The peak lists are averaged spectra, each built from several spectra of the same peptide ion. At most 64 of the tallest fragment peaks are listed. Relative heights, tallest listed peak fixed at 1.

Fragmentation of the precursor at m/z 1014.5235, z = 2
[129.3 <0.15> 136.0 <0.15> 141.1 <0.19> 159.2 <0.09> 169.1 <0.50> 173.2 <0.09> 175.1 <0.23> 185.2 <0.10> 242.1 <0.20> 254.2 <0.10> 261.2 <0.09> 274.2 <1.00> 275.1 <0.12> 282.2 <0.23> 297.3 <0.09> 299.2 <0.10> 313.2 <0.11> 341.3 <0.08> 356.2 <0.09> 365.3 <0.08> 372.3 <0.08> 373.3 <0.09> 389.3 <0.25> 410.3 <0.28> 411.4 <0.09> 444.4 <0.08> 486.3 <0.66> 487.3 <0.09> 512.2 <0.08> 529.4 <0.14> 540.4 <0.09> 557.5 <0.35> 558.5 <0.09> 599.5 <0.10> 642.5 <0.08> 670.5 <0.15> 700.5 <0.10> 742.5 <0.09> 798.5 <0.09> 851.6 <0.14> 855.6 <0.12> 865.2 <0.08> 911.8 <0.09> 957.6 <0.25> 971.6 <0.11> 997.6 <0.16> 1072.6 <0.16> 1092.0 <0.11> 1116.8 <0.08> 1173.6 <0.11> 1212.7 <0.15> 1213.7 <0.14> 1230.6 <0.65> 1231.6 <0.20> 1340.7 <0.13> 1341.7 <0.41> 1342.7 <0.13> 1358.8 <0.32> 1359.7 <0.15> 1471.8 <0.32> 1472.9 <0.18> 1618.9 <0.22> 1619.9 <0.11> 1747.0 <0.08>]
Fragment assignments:
ion	m/z
a_2+	141.1
b_2+	169.1
y_1+	175.1
a_3+	254.2
y_2+	274.2
b_3+	282.2
y_3-NH3+	372.3
y_3+	389.3
b_4+	410.3
b_4+ M+1	411.4
y_4+	486.3
y_4+ M+1	487.3
a_5+	529.4
b_5-NH3+	540.4
b_5+	557.5
b_5+ M+1	558.5
y_5+	599.5
a_6+	642.5
b_6+	670.5
y_6+	700.5
b_7+	798.5
b_8+	855.6
y_8+	957.6
y_9+	1072.6
y_10+	1173.6
y_11-H2O+	1212.7
y_11+	1230.6
y_11+ M+1	1231.6
y_12-H2O+	1340.7
y_12-NH3+	1341.7
y_12-NH3+ M+1	1342.7
y_12+	1358.8
y_12+ M+1	1359.7
y_13+	1471.8
y_13+ M+1	1472.9
y_14+	1618.9
y_14+ M+1	1619.9
y_15+	1747.0
Proposed sequence: PAIQFIQGTDEQTIPDVR, probability 99%
Modified residues: none; Elemental formula: C89H142N24O30; Theoretical neutral mass: 2027.0324 Da; Bonds covered: 15 of 17

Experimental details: Taxonomy: Zea mays. Fragmentation type: HCD. Fragments were measured at unit resolution, so match them within 0.5 m/z.